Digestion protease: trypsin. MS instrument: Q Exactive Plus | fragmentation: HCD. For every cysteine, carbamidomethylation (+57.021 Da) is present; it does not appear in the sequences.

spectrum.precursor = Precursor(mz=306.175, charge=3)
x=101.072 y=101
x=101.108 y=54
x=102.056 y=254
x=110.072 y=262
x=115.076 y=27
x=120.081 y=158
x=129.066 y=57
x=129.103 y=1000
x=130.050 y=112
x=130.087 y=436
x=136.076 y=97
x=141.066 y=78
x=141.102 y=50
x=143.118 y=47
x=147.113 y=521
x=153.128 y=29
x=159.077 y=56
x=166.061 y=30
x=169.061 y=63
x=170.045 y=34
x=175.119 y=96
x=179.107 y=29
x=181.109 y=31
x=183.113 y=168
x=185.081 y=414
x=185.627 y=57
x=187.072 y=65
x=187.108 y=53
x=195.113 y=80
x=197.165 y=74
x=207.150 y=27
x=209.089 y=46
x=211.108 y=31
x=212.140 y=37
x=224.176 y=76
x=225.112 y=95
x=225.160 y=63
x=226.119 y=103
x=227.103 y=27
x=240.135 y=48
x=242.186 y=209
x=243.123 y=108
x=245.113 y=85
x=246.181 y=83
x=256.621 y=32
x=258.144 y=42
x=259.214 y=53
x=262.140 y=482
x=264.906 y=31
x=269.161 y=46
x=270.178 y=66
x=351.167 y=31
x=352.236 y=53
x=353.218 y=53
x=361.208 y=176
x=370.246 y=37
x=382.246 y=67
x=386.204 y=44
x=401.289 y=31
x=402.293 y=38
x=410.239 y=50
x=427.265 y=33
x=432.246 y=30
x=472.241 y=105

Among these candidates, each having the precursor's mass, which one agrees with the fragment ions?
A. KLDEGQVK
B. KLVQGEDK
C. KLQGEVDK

C (KLQGEVDK).

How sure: near certain
Fragment annotation: 147.113 y1 | 262.140 y2 | 361.208 y3 | 181.109 y3^2 | 242.186 b2 | 370.246 b3 | 185.627 b3^2 | 427.265 b4 | 129.103 y1-H2O | 130.087 y1-NH3 | 245.113 y2-NH3 | 472.241 y4-H2O | 224.176 b2-H2O | 225.160 b2-NH3 | 352.236 b3-H2O | 353.218 b3-NH3 | 410.239 b4-NH3 | 101.108 a1 | 101.072 immonium Q | 102.056 immonium E